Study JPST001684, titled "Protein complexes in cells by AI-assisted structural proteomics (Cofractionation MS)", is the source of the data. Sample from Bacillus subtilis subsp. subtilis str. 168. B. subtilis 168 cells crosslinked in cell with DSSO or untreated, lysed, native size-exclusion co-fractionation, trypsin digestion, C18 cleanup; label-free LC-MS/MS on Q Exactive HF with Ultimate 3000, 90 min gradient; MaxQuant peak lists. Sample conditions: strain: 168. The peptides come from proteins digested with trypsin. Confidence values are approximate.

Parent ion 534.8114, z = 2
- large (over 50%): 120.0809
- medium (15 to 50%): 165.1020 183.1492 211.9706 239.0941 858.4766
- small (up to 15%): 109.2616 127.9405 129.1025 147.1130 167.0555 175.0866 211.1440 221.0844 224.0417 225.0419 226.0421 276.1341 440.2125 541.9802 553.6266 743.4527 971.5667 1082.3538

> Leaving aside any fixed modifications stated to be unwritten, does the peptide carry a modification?
No reportable modification.

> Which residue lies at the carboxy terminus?
Lysine (K)

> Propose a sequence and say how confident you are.
PLDNVNIRK (prob. 0.99)

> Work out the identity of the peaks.
147.1130: y1+ | 743.4527: y6+ | 858.4766: y7+ | 971.5667: y8+ | 211.1440: b2+ | 440.2125: b4+ | 129.1025: y1-H2O+ | 183.1492: a2+

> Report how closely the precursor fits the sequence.
The m/z should be 534.8116 in theory, so the error is -0.5 ppm.

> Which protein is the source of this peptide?
Oligopeptide-binding protein OppA (oppA, P24141), residues 311 to 319.

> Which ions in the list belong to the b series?
b2 and b4.

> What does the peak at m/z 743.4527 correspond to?
mz=743.4527; ion=y6+; description=the last 6 residues (NVNIRK), charge 1+